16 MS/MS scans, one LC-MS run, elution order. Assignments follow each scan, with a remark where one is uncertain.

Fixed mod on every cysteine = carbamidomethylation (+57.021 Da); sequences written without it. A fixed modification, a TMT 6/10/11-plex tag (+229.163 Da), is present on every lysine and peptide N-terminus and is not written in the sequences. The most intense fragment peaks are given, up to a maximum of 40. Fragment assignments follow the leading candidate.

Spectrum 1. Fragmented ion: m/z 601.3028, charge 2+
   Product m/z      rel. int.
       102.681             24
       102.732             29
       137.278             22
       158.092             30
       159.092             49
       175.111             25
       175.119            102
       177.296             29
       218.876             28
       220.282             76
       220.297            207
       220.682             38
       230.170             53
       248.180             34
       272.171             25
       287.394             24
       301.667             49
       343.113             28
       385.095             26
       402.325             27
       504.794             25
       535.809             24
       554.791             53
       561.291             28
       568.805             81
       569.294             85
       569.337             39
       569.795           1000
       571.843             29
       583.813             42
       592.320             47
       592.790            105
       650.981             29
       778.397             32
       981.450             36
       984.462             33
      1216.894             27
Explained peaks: no assignments
Call: none found

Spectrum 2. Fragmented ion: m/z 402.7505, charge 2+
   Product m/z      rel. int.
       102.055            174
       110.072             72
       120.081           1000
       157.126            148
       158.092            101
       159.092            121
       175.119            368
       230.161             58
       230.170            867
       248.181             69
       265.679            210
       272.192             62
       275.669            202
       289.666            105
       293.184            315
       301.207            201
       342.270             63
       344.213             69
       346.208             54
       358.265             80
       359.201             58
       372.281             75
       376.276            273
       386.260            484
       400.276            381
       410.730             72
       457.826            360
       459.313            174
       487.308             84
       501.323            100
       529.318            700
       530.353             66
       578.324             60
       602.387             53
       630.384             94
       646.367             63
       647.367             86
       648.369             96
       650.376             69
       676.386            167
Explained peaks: no assignments
Call: none found

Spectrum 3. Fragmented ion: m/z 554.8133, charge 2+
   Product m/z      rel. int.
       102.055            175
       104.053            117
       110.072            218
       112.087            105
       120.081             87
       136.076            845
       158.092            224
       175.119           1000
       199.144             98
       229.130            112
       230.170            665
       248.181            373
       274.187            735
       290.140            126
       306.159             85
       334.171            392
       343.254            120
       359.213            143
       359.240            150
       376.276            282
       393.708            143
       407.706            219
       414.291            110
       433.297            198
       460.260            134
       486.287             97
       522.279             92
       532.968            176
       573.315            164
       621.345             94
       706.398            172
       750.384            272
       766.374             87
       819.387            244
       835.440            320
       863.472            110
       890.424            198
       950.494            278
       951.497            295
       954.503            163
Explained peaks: 175.12 y(1) | 274.19 y(2) | 766.37 y(6) | 343.25 b(1) | 414.29 b(2) | 706.40 b(4) | 835.44 b(5) | 158.09 y(1)-NH3 | 102.06 immonium E | 112.09 immonium R-NH3 | 136.08 immonium Y | 230.17 whole tag
Call: LAYEEVR
Probability: 0.80
Other contenders: n/a
Probably mixed in: EYVEIAR [z=2] - 359.24 y(3) | 522.28 b(2) | 621.35 b(3) | 750.38 b(4) | 863.47 b(5)

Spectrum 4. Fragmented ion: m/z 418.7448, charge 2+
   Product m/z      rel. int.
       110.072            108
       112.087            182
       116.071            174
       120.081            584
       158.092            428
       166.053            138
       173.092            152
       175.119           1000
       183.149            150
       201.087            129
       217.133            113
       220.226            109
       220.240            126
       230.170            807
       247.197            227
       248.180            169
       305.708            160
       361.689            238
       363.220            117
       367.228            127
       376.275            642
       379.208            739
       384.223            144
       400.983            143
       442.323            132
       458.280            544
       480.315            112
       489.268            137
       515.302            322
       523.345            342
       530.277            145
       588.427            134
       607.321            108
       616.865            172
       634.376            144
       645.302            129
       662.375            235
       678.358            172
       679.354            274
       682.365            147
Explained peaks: no assignments
Call: unidentified

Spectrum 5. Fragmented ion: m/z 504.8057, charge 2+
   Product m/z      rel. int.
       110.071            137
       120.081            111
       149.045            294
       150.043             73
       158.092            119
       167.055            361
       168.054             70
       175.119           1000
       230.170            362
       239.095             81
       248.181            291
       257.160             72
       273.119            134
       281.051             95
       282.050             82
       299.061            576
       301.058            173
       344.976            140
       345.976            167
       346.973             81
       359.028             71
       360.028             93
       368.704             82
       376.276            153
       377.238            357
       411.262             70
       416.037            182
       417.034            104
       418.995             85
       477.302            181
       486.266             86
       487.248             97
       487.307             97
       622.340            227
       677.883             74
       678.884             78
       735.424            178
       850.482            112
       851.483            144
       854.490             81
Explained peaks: 175.12 y(1) | 622.34 b(4) | 735.42 b(5) | 158.09 y(1)-NH3 | 257.16 y(2)-NH3 | 120.08 immonium F | 230.17 whole tag
Call: GSTFIVR
Probability: 0.70
Other contenders: n/a

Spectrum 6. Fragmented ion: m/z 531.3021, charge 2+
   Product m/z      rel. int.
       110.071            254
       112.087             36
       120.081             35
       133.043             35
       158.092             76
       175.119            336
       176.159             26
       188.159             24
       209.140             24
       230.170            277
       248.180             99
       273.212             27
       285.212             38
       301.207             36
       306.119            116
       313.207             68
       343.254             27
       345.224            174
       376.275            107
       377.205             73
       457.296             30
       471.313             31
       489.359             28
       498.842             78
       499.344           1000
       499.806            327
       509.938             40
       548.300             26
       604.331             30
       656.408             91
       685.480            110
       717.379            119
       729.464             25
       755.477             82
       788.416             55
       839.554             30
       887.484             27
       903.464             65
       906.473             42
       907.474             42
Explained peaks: 175.12 y(1) | 345.22 y(3) | 301.21 b(1) | 471.31 b(3) | 717.38 b(5) | 788.42 b(6) | 887.48 b(7) | 158.09 y(1)-NH3 | 273.21 a(1) | 112.09 immonium R-NH3 | 230.17 whole tag
Call: AGIMDAVR
Probability: 0.75
Other contenders: n/a

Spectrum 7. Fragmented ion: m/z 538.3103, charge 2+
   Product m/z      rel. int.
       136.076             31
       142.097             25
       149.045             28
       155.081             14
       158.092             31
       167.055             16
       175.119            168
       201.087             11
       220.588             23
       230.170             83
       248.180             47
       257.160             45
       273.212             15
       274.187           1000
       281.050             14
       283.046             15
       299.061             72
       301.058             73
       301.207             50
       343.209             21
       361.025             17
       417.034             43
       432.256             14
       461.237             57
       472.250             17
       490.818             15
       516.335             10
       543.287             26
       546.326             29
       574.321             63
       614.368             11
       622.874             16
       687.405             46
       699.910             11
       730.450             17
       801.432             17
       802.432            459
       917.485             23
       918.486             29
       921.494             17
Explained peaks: 175.12 y(1) | 274.19 y(2) | 301.21 b(1) | 461.24 b(2) | 574.32 b(3) | 687.41 b(4) | 802.43 b(5) | 158.09 y(1)-NH3 | 257.16 y(2)-NH3 | 273.21 a(1) | 546.33 a(3) | 230.17 whole tag
Call: ACIIDVR
Probability: 0.90
Other contenders: n/a
Protein: Acetolactate synthase (ilvB, A0A6P1ZJL3); Organism: Oceanidesulfovibrio marinus

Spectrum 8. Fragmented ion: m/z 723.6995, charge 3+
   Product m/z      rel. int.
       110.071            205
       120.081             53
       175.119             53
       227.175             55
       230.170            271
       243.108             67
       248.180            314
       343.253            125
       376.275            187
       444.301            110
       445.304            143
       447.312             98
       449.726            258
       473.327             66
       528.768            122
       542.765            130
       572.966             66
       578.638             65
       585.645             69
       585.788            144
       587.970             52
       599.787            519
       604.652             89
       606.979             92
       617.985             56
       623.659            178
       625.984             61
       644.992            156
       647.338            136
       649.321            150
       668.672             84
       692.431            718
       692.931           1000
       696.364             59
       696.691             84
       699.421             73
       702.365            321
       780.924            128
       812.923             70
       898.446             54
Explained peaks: 376.28 y(1) | 447.31 y(2) | 647.34 y(4)-NH3 | 702.37 p-CH4SO+++ | 230.17 whole tag
Call: VELANANISGCM[Oxidation]GCAK
Probability: 0.35
Other contenders: n/a

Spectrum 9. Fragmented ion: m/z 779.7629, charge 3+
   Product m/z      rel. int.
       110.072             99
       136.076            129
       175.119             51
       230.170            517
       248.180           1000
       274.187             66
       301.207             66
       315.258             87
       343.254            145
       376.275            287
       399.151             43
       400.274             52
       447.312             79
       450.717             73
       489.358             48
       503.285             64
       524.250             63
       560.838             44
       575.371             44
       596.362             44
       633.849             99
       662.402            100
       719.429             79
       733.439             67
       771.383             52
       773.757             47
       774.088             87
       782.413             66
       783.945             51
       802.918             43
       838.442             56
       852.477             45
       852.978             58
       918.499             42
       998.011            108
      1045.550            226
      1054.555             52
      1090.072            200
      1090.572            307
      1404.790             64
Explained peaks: no assignments
Call: unknown

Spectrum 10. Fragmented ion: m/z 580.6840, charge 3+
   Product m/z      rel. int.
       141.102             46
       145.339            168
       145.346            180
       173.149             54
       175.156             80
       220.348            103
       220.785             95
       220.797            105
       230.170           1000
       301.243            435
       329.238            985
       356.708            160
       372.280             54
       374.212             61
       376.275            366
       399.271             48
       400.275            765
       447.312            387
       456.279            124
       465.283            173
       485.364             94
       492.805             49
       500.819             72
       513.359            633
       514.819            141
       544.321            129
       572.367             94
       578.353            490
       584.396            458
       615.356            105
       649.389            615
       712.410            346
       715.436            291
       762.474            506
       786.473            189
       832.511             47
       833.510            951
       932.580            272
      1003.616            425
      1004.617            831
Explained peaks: 374.21 y(4) | 544.32 y(6) | 615.36 y(7) | 712.41 y(8) | 356.71 y(8)++ | 715.44 b(4) | 465.28 b(6)++ | 514.82 b(7)++ | 456.28 b(6)-H2O++ | 230.17 whole tag
Call: RDITLTVPAGIAAGR
Probability: 0.85
Other contenders: n/a
Protein: Phenylalanine--tRNA ligase beta subunit (pheT, A0ABX6NKZ4); Organism: Oceanidesulfovibrio marinus
Probably mixed in: VALAMAK [z=2] - 376.28 y(1) | 400.28 b(2) | 447.31 y(2) | 513.36 b(3) | 578.35 y(3) | 584.40 b(4) | 649.39 y(4) | 762.47 y(5) | 786.47 b(6) | 833.51 y(6)

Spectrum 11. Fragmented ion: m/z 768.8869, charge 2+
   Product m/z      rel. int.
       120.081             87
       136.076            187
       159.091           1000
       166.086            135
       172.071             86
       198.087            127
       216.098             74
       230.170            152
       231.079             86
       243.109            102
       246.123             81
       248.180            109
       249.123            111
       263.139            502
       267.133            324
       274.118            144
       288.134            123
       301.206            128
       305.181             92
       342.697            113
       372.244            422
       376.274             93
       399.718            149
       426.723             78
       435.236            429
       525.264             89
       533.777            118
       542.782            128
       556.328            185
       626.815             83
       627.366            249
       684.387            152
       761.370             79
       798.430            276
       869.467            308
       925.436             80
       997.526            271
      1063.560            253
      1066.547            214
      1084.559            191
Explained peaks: no assignments
Call: not identified

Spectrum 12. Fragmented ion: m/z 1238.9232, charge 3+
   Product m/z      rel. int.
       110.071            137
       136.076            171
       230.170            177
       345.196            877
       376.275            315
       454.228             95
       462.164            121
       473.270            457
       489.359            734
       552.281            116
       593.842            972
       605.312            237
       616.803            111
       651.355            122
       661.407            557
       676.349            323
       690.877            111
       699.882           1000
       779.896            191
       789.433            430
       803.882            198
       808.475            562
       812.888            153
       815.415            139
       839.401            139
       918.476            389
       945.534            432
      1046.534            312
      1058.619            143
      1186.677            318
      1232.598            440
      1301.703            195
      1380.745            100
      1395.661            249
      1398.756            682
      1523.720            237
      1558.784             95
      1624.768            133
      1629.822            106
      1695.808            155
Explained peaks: no assignments
Call: no confident match

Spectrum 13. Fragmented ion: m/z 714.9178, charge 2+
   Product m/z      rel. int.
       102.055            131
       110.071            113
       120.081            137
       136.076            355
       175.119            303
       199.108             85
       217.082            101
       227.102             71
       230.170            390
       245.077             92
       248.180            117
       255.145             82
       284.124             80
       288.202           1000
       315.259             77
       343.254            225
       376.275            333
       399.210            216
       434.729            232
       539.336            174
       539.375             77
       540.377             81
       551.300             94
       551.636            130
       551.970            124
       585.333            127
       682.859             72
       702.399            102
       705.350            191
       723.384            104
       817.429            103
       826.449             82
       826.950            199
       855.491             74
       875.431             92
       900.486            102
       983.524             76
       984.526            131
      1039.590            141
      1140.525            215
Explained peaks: 175.12 y(1) | 343.25 b(1) | 702.40 b(4) | 255.15 y(2)-NH3 | 315.26 a(1) | 102.06 immonium E | 230.17 whole tag
Call: LEETLSAALPR
Probability: 0.70
Other contenders: n/a

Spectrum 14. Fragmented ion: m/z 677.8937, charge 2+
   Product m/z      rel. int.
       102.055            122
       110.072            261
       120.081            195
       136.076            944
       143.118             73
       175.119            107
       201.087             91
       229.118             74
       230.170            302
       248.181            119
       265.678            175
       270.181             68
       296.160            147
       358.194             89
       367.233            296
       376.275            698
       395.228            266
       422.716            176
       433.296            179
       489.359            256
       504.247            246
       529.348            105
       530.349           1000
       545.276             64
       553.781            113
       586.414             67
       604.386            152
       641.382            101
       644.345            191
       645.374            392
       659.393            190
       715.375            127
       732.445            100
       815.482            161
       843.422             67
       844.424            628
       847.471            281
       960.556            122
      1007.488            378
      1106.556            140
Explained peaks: no assignments
Call: unknown
Some peaks fit a peptide that may have been co-isolated: DEAVAEYVLGVEPGK [z=3] - 376.28 y(1) | 433.30 y(2) | 530.35 y(3) | 545.28 b(3) | 644.35 b(4) | 659.39 y(4) | 815.48 y(6) | 844.42 b(6) | 1007.49 b(7) | 1106.56 b(8)

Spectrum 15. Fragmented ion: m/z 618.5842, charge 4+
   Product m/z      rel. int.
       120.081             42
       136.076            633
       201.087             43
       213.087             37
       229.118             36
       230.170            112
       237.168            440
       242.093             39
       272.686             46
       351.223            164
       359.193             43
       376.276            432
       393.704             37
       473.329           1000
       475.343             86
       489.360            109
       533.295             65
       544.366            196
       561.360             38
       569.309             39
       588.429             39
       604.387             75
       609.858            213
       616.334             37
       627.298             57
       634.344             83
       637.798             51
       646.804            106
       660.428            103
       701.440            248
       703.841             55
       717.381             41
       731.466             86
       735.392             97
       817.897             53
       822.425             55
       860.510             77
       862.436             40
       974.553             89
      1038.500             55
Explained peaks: no assignments
Call: unidentified

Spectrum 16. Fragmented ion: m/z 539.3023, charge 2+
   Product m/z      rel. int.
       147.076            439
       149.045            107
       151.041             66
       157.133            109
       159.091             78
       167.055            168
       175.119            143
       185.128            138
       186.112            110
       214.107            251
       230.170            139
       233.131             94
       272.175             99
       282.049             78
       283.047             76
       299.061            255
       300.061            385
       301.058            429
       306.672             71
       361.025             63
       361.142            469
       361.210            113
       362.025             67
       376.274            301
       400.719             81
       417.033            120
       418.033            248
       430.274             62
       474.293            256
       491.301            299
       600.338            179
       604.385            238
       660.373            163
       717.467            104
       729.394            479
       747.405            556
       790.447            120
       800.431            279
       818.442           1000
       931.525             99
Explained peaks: 147.08 y(2) | 361.21 b(1) | 474.29 b(2) | 660.37 b(3) | 747.41 b(4) | 818.44 b(5) | 931.53 b(6) | 729.39 b(4)-H2O | 800.43 b(5)-H2O | 790.45 a(5) | 157.13 AI-CO internal | 185.13 AI internal | 159.09 immonium W | 230.17 whole tag
Call: MLWSAIAG
Probability: 0.90
Other contenders: n/a

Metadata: Origin (species): Oceanidesulfovibrio marinus. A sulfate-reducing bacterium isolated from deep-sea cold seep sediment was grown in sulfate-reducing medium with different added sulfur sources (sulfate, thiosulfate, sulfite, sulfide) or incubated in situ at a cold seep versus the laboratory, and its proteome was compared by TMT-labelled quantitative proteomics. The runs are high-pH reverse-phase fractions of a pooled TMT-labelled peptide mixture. The sample: run type: fraction series; strain: CS1; material: cells. Peptides were produced with trypsin as the protease. Mass spectrometer Q Exactive Plus, fragmentation HCD.